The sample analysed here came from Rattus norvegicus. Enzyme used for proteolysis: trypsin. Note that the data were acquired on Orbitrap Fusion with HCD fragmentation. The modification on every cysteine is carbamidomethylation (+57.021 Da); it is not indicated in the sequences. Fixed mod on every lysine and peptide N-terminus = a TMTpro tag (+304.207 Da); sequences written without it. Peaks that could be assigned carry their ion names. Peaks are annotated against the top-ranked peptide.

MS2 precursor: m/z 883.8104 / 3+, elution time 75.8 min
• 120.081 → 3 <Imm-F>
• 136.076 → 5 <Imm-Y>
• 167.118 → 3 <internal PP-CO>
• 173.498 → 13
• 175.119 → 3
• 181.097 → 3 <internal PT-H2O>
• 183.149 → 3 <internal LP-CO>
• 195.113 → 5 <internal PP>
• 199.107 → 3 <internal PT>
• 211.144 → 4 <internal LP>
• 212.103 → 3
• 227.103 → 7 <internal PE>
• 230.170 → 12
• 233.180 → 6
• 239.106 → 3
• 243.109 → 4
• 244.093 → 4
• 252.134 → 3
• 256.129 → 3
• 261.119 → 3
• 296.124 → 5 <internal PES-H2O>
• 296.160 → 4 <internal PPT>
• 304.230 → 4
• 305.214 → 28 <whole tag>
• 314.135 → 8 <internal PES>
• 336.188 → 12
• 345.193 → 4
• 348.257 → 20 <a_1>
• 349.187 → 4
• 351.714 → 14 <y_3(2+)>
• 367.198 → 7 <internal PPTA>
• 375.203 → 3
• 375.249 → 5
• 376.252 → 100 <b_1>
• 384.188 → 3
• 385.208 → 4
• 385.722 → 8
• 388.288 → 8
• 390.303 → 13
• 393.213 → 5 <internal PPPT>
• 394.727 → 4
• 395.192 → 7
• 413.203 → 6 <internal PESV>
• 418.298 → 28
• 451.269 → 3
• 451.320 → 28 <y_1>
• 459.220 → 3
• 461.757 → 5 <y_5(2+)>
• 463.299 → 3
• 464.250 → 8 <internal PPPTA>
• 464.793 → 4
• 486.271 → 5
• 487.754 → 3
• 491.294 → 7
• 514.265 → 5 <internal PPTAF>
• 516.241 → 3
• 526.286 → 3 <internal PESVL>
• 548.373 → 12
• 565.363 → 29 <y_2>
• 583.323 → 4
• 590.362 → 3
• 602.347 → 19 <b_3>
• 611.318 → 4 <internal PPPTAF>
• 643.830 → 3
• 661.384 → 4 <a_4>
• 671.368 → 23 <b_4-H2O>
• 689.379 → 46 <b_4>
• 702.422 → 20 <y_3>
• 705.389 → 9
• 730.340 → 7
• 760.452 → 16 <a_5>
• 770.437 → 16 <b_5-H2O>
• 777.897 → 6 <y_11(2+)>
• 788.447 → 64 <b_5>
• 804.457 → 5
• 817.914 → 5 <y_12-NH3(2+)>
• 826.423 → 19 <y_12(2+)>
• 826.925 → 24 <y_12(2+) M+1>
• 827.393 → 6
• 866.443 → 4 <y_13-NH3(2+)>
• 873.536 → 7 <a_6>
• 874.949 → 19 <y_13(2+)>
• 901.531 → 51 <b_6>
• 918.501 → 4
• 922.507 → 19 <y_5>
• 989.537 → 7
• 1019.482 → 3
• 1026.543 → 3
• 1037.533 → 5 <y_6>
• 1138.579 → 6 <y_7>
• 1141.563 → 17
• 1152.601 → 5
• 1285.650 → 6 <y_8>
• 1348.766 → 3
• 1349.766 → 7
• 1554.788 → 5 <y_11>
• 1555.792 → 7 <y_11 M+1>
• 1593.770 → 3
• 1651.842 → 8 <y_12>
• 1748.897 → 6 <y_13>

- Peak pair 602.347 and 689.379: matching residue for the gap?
  Here the gap is 87.032, a match for serine (S) with its residue mass of 87.032.

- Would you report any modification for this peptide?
  None.

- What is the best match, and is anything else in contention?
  {"APESVLPPPTAFTDGYHNK": "very strong"}